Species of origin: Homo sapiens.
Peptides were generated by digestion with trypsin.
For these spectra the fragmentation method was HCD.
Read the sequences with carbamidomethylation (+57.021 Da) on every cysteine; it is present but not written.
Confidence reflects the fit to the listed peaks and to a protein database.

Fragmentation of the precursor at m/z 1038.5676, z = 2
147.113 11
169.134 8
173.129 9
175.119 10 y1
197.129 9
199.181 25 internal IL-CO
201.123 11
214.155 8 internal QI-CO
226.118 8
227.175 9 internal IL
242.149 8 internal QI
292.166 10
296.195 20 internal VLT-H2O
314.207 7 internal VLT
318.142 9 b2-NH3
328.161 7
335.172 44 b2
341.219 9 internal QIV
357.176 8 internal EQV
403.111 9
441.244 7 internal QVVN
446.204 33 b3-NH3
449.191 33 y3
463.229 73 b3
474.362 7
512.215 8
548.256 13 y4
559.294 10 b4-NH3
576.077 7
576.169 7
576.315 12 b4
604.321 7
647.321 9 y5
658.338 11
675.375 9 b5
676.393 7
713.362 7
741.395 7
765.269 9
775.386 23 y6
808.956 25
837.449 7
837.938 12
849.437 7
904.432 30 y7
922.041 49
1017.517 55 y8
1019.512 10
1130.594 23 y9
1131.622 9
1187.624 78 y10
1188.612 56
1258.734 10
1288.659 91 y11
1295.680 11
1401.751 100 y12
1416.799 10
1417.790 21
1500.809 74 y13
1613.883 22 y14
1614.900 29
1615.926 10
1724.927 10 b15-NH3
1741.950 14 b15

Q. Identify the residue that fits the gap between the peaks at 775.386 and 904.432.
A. Measured gap 129.046 versus residue mass 129.043: a match to glutamate (E).

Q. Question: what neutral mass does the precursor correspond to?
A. 2075.121 Da, from (m/z − 1.00728) × 2.

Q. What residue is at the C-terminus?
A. That is arginine (R).

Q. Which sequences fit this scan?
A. [Carbamyl]-YKQIVLTGILEQVVNCR
How sure: secure
Alternatives: none

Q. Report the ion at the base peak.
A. m/z: 1401.751 | Ion: y12 | Description: the last 12 residues (LTGILEQVVNCR), charge 1+

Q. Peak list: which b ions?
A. b2, b3, b4, b5 and b15.

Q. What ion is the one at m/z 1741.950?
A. mz=1741.950; ion=b15; description=the first 15 residues (YKQIVLTGILEQVVN), charge 1+

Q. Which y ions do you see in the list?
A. y1, y3, y4, y5, y6, y7, y8, y9, y10, y11, y12, y13 and y14.